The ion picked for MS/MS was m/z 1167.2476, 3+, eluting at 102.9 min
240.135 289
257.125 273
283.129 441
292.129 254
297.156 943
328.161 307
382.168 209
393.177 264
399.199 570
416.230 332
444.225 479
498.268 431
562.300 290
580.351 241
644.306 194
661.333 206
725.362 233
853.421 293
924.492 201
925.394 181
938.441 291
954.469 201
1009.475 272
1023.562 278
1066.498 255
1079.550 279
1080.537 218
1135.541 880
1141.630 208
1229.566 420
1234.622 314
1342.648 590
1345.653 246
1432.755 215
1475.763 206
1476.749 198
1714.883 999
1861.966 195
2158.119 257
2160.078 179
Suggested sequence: NAAAAVYGGYAGYIPQAFPAALQVPIHDVYQTY
Probability correct: 0.99
Other candidates: nothing close
PTMs: none | Precursor mass error: -1.1 ppm | Explained intensity: 83% | Backbone bonds with an ion: 17 of 32 | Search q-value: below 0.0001 | Source protein: RNA-binding protein 47 (Rbm47, Q91WT8) | Location: 558-590 | Protein's organism: Mus musculus | Observed mass: 3498.721 Da
Ions assigned: {"y15": 1714.883, "int(PQA)": 297.156, "y9": 1135.541, "b14": 1342.648, "b5": 399.199, "int(PQAF)": 444.225, "y2": 283.129, "b6": 498.268, "b13": 1229.566, "y10": 1234.622, "b4": 328.161, "b10": 938.441, "int(PIHDV)": 562.300, "int(PAA)": 240.135, "y19++": 1079.550, "b3": 257.125, "b11": 1009.475, "y3-H2O": 393.177, "y19": 2158.119, "b12": 1066.498, "int(YQ)": 292.129, "y11-NH3": 1345.653, "int(PAALQV)": 580.351, "int(PIHDVY)": 725.362, "b5-NH3": 382.168, "b7": 661.333, "y12": 1475.763, "y16": 1861.966, "b7-NH3": 644.306, "y7": 925.394}

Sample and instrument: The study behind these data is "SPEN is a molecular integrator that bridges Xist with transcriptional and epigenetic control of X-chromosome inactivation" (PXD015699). The sample is from Mus musculus. Sample details: material: nuclear extract; extract: GFP-trap immunoprecipitate. Proteins were cut into peptides with trypsin. Instrument: Q Exactive HF-X (fragmentation by HCD).